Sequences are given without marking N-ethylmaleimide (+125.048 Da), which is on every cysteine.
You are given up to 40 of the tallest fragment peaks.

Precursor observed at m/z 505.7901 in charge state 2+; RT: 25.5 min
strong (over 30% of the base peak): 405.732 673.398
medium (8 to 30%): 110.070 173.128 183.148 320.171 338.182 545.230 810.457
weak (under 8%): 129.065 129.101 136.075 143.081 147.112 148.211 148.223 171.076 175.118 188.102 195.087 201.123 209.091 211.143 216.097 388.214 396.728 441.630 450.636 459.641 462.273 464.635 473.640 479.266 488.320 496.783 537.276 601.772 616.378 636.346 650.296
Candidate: SIHGQTLVR (99%)
Mods: none
Chemical formula: C43H75N15O13
Theoretical neutral mass: 1009.5669 Da
Bond coverage: 6 of 8
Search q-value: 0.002
Precursor neutral mass: 1009.566 Da
Specificity: one end was not made by the enzyme
Peak annotations:
110.070 → Imm-H
173.128 → a2
175.118 → y1
195.087 → internal HG
201.123 → b2
320.171 → b3-H2O
338.182 → b3
396.728 → y7-H2O++
405.732 → y7++
462.273 → y8++
488.320 → y4
496.783 → parent-H2O++
616.378 → y5
673.398 → y6
810.457 → y7

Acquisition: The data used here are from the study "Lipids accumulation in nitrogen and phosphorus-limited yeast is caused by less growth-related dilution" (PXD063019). Species listed for the study: Yarrowia lipolytica and Rhodotorula toruloides. Conditions of this sample: strain: IFO0880; material: cells; method: label-free data-dependent acquisition, Orbitrap Fusion Lumos. Enzyme: trypsin. Method used for fragmentation: HCD.